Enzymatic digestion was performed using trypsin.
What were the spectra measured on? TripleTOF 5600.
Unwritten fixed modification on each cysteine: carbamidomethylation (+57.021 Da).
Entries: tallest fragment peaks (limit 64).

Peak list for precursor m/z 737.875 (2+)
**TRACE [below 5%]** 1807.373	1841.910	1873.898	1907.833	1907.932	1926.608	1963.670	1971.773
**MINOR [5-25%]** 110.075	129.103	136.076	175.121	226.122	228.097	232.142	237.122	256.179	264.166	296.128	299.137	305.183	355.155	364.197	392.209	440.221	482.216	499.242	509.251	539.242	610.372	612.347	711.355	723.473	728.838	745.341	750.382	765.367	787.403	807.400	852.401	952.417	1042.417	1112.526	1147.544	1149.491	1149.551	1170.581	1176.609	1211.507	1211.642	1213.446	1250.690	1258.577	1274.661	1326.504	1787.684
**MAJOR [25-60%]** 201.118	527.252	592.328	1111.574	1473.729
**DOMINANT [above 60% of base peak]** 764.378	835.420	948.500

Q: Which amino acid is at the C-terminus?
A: Lysine, K.

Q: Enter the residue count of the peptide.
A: 14 residues.

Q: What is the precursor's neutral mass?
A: 1473.735 Da, i.e. (m/z − 1.00728) × 2.

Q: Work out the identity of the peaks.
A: 305.18 = y(3)+ +SAK; 392.21 = y(4)+ +S; 592.33 = y(6)+ +SL; 764.38 = y(8)+ +GD; 835.42 = y(9)+ +A; 948.50 = y(10)+ +I; 1111.57 = y(11)+ +Y; 527.25 = b(4)+; 1170.58 = b(11)+; 129.10 = y(1)-H2O+; 750.38 = b(7)-H2O+; 440.22 = int IYY; 136.08 = immonium Y

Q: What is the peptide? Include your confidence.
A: SIYYIAGDSLSSAK (0.99)

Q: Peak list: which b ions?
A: b4 and b11.